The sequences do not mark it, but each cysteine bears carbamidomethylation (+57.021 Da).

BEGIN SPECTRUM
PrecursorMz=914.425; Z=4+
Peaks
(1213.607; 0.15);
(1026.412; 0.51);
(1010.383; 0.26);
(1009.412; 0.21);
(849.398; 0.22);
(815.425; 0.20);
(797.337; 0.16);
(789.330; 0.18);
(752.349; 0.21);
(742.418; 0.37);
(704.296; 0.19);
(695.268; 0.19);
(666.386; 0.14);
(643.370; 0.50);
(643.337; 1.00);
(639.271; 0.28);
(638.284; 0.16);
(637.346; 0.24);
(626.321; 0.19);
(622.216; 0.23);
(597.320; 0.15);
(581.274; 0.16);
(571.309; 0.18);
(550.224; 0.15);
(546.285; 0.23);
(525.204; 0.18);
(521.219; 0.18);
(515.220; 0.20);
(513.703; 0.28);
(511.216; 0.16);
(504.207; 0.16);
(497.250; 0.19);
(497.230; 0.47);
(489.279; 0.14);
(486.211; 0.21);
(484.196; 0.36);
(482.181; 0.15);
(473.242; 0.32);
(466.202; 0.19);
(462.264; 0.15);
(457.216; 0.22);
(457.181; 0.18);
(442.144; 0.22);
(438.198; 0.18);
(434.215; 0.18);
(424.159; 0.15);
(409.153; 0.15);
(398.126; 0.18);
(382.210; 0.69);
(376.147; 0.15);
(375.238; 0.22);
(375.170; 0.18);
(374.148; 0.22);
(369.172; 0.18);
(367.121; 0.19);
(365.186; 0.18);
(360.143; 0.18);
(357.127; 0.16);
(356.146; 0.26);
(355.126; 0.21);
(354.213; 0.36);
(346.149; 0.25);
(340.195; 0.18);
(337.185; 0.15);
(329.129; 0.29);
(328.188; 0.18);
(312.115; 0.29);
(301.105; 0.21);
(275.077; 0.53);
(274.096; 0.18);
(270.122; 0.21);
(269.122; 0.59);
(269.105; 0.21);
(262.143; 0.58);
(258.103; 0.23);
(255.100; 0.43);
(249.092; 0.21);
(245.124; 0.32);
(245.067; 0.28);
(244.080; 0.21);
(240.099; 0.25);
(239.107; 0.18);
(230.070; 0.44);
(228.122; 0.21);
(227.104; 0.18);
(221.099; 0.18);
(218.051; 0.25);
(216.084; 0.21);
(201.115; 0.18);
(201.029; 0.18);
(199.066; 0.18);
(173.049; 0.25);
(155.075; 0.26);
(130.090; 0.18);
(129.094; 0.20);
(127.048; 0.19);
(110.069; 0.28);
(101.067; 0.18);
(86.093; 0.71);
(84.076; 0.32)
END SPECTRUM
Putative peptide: CGGVQHTGDNLTGDGAGDDEQIMIDLDKVPGNIDK (90%)
Modified residues: only the fixed ones | Formula: C149H240N44O59S2 | Calculated monoisotopic mass: 3653.6574 Da | Intensity explained: 26% | Cleavages seen: 9 of 34
Peak assignments: Imm-H 110.069, y2 262.143, PGN internal 269.122, b3 275.077, b4 374.148, PGNI internal 382.210, IMID internal 473.242, b5-H2O 484.196, b10 2+ 513.703, y5 546.285, y6-NH3 626.321, b6 639.271, y6 643.337, y7 742.418, b8 797.337, b10 1026.412

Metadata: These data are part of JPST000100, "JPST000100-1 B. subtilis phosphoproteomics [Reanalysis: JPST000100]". Sample species: Bacillus subtilis. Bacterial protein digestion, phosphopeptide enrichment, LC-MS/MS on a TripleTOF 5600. Conditions of this sample: extract: phosphopeptide enrichment. Protease used: trypsin. The mass spectrometer used for acquisition was TripleTOF 5600.